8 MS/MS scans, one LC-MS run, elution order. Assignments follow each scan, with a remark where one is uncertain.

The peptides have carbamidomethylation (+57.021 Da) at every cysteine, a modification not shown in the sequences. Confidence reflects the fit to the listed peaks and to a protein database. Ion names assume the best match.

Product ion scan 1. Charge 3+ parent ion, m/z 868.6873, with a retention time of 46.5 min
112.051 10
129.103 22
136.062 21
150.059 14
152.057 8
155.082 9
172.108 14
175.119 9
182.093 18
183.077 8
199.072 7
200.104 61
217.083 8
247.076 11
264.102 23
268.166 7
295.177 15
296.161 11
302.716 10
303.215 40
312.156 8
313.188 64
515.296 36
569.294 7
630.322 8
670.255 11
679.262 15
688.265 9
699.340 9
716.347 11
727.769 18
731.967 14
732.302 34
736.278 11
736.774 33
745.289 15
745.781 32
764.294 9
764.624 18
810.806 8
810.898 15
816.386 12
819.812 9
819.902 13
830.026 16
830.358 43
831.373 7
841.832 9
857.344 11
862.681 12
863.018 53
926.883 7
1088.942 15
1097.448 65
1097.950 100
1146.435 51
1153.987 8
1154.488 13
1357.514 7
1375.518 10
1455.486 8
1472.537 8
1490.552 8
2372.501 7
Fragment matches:
mz,ion
172.108,a2
175.119,y1
182.093,b2-H2O
183.077,b2-NH3
200.104,b2
295.177,b3-H2O
296.161,b3-NH3
303.215,y2
313.188,b3
515.296,y4
630.322,y5
764.294,b14-NH3++
764.624,y20+++
816.386,y7
841.832,y15-H3PO4++
862.681,prec-H2O+++
863.018,prec-NH3+++
926.883,y17-H3PO4++
1097.448,y20-H3PO4++
1097.950,y20-H3PO4++ isotope
1146.435,y20++
1153.987,y21-H3PO4++
1154.488,y21-H3PO4++ isotope
Peptide: QAIPEDAVHEDS[Phospho]GDEDGEDPDKR (0.90)
Mods: phosphorylation on S12; Explained intensity: 53%; Backbone bonds with an ion: 7 of 22; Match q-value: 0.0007; Source protein: Histone deacetylase 2 (HDAC2, Q92769); Location: 383-405; Residues whose order the peaks leave open: Q1-A2, P4-D16, G17-E18, P20-D21

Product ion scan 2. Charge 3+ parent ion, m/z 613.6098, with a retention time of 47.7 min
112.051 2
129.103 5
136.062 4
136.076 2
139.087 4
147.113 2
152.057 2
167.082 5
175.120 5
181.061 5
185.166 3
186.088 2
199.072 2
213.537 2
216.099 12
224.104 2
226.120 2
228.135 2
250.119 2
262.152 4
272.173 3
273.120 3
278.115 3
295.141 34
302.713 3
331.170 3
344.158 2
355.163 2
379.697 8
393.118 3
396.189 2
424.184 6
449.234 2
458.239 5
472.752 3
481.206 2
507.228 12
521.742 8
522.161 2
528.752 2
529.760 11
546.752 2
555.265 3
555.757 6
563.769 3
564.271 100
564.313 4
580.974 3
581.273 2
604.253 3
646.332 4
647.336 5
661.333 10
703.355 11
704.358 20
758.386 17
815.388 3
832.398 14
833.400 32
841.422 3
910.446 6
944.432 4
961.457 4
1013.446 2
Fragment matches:
mz,ion
136.076,immonium Y
175.120,y1
199.072,b2-NH3
216.099,b2
228.135,int(GAV)
273.120,b3
331.170,y5++
344.158,b4
379.697,y6++
661.333,y5
758.386,y6
841.422,y7-H3PO4
Peptide: SQGAVANANST[Phospho]PPPYER (0.75); SQGAVANANS[Phospho]TPPPYER (0.25)
Source protein: RNA-binding protein 14 (RBM14, Q96PK6); Location: 562-578

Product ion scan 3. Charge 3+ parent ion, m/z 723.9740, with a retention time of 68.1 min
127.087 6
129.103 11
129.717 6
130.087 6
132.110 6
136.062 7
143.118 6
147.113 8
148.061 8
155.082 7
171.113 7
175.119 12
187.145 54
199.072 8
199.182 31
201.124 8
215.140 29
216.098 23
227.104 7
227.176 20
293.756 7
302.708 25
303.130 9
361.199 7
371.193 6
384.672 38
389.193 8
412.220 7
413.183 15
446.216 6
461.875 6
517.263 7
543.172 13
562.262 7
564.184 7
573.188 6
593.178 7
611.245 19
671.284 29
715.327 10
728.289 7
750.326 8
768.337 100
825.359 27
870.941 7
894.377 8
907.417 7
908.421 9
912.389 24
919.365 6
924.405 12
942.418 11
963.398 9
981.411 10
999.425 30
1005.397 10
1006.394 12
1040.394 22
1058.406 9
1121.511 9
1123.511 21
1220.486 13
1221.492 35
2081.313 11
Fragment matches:
mz,ion
127.087,int(GP-CO)
148.061,y1
155.082,int(GP)
187.145,a2
201.124,int(LS)
215.140,b2
216.098,int(SQ)
303.130,int(SQS)
384.672,y7++
389.193,int(PPGH)
412.220,b4-H2O
413.183,y8++
517.263,b5
671.284,y6
715.327,b7-H3PO4
750.326,y7-H2O
768.337,y7
825.359,y8
894.377,y9-H2O
912.389,y9
981.411,y10-H2O
999.425,y10
1040.394,b10-H2O
1058.406,b10
Peptide: TLSQSS[Phospho]ESGTLSSGPPGHTME (0.50); TLSQSSES[Phospho]GTLSSGPPGHTME (0.35); TLS[Phospho]QSSESGTLSSGPPGHTME (0.05)
Source protein: Protein NDRG2 (NDRG2, Q9UN36); Location: 348-368

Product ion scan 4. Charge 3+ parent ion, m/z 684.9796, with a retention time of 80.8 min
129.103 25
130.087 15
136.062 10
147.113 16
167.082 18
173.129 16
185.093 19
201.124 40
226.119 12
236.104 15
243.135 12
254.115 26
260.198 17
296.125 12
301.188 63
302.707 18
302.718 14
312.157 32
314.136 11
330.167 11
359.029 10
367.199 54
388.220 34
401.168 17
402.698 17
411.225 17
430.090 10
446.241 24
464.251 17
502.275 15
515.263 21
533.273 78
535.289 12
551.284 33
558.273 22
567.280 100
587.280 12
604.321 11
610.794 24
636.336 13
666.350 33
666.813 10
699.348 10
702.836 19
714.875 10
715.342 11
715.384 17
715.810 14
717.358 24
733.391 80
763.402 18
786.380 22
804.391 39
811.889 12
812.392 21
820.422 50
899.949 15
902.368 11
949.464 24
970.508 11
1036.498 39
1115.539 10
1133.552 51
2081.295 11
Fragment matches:
mz,ion
129.103,y1-H2O
130.087,y1-NH3
147.113,y1
167.082,int(SP-H2O)
173.129,int(LS-CO)
185.093,int(SP)
201.124,int(LS)
254.115,b3-H3PO4
296.125,int(PSE-H2O)
301.188,y3
314.136,int(PSE)
367.199,y7++
388.220,y4
401.168,int(SPSE)
464.251,b5-H3PO4
535.289,y5
551.284,b6-H3PO4
558.273,y11-H2O++
567.280,y11++
610.794,y12++
636.336,y6
702.836,y14++
715.384,y7-H2O
733.391,y7
820.422,y8
899.949,y18++
902.368,b9-H2O
949.464,y9
1036.498,y10
1115.539,y11-H2O
1133.552,y11
Peptide: SS[Phospho]PPLSPSSPSESPTFSPGK (0.75); SSPPLS[Phospho]PSSPSESPTFSPGK (0.15); S[Phospho]SPPLSPSSPSESPTFSPGK (0.10)
Source protein: Protein bassoon (BSN, Q9UPA5); Location: 1476-1495

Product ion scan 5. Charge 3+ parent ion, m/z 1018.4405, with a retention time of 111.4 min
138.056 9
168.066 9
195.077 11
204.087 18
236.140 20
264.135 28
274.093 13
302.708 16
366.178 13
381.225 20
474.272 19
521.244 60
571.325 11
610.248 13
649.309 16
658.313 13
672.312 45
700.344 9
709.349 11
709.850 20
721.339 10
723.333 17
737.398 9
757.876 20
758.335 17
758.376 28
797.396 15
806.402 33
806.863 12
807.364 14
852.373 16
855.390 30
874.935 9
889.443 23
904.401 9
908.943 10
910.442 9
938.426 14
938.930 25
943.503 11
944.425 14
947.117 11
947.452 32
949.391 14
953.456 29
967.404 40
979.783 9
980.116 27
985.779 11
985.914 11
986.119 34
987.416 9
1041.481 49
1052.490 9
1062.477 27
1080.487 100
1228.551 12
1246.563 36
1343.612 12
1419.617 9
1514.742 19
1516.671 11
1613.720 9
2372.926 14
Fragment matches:
mz,ion
366.178,b3
381.225,y3
521.244,y9++
610.248,b5
672.312,b12-H3PO4++
709.349,y13-H3PO4++
723.333,b6
757.876,y14-H3PO4++
758.335,y13++
758.376,y14-H3PO4++ isotope
806.402,y15-H3PO4++
806.863,y14++
807.364,y14++ isotope
852.373,b7
855.390,y15++
938.426,y17-H3PO4++
938.930,y17-H3PO4++ isotope
943.503,y9-H3PO4
944.425,y8
949.391,b8-H2O
967.404,b8
985.779,prec-H3PO4+++
986.119,prec-H3PO4+++ isotope
987.416,y17++
1041.481,y9
1052.490,y19-H3PO4++
1062.477,b9-H2O
1080.487,b9
1246.563,b11-H3PO4
1343.612,b12-H3PO4
1514.742,y14-H3PO4
Peptide: EVHDELEDLPS[Phospho]PPPPLS[Phospho]PPPTTS[Phospho]PHK (0.75); EVHDELEDLPS[Phospho]PPPPLS[Phospho]PPPT[Phospho]TSPHK (0.10); EVHDELEDLPS[Phospho]PPPPLS[Phospho]PPPTT[Phospho]SPHK (0.05)
Source protein: Gephyrin (GPHN, Q9NQX3); Location: 178-203

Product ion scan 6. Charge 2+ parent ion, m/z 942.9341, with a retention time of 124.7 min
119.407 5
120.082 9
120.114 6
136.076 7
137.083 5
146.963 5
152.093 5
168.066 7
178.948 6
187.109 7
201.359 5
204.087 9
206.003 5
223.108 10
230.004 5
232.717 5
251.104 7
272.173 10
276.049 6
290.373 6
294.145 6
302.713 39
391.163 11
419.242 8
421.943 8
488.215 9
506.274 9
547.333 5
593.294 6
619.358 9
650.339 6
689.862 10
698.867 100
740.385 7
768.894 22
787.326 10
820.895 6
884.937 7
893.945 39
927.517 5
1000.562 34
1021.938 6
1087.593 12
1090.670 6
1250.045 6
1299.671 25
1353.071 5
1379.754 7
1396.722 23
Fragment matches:
mz,ion
120.082,immonium F
136.076,immonium Y
223.108,a2
251.104,b2
272.173,y2
391.163,b4-H3PO4
419.242,y3
488.215,b5-H3PO4
506.274,y4
619.358,y5
650.339,y12++
689.862,y13-H2O++
698.867,y13++
740.385,y14-H3PO4++
768.894,y15-H3PO4++
787.326,b8-H3PO4
893.945,prec-H3PO4++
1000.562,y9
1087.593,y10
1299.671,y12
1396.722,y13
Peptide: SYGT[Phospho]PPDSPGNLLSFPR (0.99)
Mods: phosphorylation on T4; Explained intensity: 65%; Backbone bonds with an ion: 9 of 16; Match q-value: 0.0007; Source protein: Phosphatidylinositol 5-phosphate 4-kinase type-2 beta (PIP4K2B, P78356); Location: 319-335; Residues whose order the peaks leave open: S1-Y2, G3-T4, P6-D7, P9-L12, P16-R17

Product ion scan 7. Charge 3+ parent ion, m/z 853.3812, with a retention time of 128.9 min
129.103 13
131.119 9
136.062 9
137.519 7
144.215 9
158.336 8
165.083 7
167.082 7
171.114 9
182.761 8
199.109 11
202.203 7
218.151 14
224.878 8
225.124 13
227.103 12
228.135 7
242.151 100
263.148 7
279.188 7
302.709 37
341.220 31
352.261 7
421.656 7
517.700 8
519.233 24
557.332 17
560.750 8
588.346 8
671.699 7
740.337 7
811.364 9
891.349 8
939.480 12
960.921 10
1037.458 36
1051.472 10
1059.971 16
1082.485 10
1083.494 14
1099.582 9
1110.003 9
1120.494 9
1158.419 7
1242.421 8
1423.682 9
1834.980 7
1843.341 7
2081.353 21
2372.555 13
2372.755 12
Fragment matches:
mz,ion
129.103,y1-H2O
171.114,int(PT-CO)
199.109,int(PT)
218.151,y2
225.124,b2-NH3
227.103,int(PE)
228.135,int(QV)
242.151,b2
341.220,b3
519.233,y9++
557.332,y5
560.750,y10-H3PO4++
811.364,y7
939.480,y9-H3PO4
960.921,y17-H3PO4++
1037.458,y9
1059.971,y19-H3PO4++
1120.494,y10-H3PO4
Peptide: LQVPTPEEMSNLT[Phospho]PESS[Phospho]PELAK at M+1 (0.65); LQVPTPEEMSNLT[Phospho]PES[Phospho]SPELAK at M+1 (0.20)
Source protein: Serine/threonine-protein kinase BRSK2 (BRSK2, Q8IWQ3); Location: 497-518

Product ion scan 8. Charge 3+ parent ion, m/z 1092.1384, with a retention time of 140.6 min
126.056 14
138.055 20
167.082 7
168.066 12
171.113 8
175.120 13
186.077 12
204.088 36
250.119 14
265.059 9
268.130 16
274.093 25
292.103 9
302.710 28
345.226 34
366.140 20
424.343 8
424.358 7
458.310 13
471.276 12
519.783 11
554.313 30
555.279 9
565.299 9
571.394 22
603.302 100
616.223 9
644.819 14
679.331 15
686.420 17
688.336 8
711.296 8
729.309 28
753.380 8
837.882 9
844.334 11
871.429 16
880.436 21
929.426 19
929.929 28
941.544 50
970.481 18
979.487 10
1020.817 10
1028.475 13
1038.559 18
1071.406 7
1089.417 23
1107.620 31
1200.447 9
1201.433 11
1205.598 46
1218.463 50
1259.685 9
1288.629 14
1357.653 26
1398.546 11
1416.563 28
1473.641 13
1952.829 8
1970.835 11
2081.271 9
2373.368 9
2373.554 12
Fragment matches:
mz,ion
171.113,int(LG)
175.120,y1
265.059,int(PS[Phospho])
345.226,y3
458.310,y4
471.276,y9++
554.313,y11-H3PO4++
571.394,y5
603.302,y11++
616.223,b6
644.819,y12-H2O++
686.420,y6
688.336,y13-H3PO4++
711.296,b7-H2O
729.309,b7
844.334,b8
880.436,y17-H3PO4++
929.426,y17++
929.929,y17++ isotope
941.544,y9
979.487,y19-H3PO4++
1028.475,y19++
1071.406,b11-H2O
1089.417,b11
1107.620,y11-H3PO4
1200.447,b12-H2O
1201.433,b12-NH3
1205.598,y11
1218.463,b12
1288.629,y12-H2O
1398.546,b14-H2O
1416.563,b14
1473.641,y13
1970.835,b20-H3PO4
Peptide: DPSSNDIN[Deamidated]GGMEPTPSTVS[Phospho]TPS[Phospho]PSADLLGLR at M+1 (0.90)
Mods: deamidation on N8, phosphorylation on S19 and phosphorylation on S22; Explained intensity: 63%; Backbone bonds with an ion: 14 of 30; Source protein: AP-2 complex subunit alpha-1 (AP2A1, O95782); Location: 634-664; Residues whose order the peaks leave open: D1-D6, G9-M11, P13-T14, P15-V18, S19-T20, P21-S22, P23-A25, G29-L30

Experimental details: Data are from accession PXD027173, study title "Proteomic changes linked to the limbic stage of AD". The sample material stems from Homo sapiens. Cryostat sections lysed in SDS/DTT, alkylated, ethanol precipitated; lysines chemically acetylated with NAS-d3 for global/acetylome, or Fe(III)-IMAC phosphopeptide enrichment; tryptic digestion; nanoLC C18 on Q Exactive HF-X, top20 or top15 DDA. Recorded for this sample: material: brain tissue, perirhinal cortex; clinical group: Alzheimer's disease (Braak stage III-IV); extract: Fe(III)-IMAC phosphopeptide enrichment. The protease here was trypsin. Ion dissociation was performed by HCD.